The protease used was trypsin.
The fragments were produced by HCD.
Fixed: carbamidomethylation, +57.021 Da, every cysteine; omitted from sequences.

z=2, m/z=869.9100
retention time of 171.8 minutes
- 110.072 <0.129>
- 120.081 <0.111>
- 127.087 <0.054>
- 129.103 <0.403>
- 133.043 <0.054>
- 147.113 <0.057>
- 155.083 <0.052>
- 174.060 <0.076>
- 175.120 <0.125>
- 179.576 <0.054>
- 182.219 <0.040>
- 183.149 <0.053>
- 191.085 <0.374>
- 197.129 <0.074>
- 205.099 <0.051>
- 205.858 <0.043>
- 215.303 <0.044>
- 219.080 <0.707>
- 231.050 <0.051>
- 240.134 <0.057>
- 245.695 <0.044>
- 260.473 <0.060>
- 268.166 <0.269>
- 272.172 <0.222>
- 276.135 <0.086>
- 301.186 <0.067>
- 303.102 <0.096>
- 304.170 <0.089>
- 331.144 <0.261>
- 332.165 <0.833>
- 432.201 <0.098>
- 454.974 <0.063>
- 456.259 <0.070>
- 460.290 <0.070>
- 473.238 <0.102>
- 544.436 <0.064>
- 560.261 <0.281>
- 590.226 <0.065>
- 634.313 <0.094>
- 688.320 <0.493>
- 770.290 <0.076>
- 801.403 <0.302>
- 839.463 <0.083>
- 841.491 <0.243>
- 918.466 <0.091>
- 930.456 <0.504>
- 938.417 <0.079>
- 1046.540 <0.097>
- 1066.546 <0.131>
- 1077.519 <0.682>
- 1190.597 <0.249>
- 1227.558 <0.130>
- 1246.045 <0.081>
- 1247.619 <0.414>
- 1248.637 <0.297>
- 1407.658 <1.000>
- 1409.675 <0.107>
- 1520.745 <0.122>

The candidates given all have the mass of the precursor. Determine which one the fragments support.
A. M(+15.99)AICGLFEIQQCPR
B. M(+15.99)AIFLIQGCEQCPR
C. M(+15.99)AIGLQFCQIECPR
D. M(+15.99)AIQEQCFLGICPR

Answer: A
Counting the matched b and y ions gives 15 for A, 8 for B, 7 for C and 7 for D.

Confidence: 99%
Identified fragments:
mz,ion
120.081,immonium F
133.043,immonium C(cam)
155.083,b2-64
175.120,y1
191.085,a2
219.080,b2
268.166,b3-64
272.172,y2
304.170,a3
331.144,internal-ICG
332.165,b3
432.201,y3
560.261,y4
688.320,y5
801.403,y6
930.456,y7
938.417,b8
1077.519,y8
1190.597,y9
1247.619,y10
1407.658,y11
1520.745,y12